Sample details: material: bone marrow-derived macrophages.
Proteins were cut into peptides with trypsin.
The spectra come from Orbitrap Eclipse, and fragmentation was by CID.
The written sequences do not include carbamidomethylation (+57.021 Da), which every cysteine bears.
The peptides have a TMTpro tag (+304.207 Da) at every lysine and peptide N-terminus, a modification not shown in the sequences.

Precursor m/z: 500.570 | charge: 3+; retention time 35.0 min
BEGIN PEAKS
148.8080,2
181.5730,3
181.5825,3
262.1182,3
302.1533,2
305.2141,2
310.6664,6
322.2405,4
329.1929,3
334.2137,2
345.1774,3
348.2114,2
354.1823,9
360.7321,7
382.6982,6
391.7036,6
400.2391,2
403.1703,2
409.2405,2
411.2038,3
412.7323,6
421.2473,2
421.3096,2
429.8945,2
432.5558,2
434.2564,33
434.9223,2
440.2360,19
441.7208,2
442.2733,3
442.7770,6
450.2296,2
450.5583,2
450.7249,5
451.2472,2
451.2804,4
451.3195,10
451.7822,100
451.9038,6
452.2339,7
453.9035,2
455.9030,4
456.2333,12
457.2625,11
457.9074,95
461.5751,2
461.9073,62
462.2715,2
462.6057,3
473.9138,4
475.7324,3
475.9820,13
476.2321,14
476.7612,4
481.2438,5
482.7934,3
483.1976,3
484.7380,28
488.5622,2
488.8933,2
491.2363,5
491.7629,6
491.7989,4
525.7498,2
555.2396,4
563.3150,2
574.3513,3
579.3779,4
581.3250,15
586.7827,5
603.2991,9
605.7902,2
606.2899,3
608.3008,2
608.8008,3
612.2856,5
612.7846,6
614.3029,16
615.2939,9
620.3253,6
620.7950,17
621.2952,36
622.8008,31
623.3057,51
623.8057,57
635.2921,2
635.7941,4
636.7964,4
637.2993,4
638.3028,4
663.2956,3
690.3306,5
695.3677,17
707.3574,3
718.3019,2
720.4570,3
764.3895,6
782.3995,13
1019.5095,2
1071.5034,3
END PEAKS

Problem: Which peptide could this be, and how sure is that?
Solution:
1. EFNSYGS[+79.9663]RR, probability 0.99

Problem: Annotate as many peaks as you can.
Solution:
* 555.2396 = y4+
* 718.3019 = y5+
* 403.1703 = y6++
* 434.2564 = b1+
* 581.3250 = b2+
* 695.3677 = b3+
* 782.3995 = b4+
* 663.2956 = b8++
* 400.2391 = y3-H3PO4+
* 457.2625 = y4-H3PO4+
* 620.3253 = y5-H3PO4+
* 310.6664 = y5-H3PO4++
* 707.3574 = y6-H3PO4+
* 354.1823 = y6-H3PO4++
* 411.2038 = y7-H3PO4++
* 484.7380 = y8-H3PO4++
* 563.3150 = b2-H2O+
* 764.3895 = b4-H2O+
* 1071.5034 = b7-H3PO4+
* 614.3029 = b8-H3PO4++
* 305.2141 = intact tag

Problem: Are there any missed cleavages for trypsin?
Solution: missed=1; after R8.

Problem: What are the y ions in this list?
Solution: y4, y5 and y6.

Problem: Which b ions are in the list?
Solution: b1, b2, b3, b4 and b8.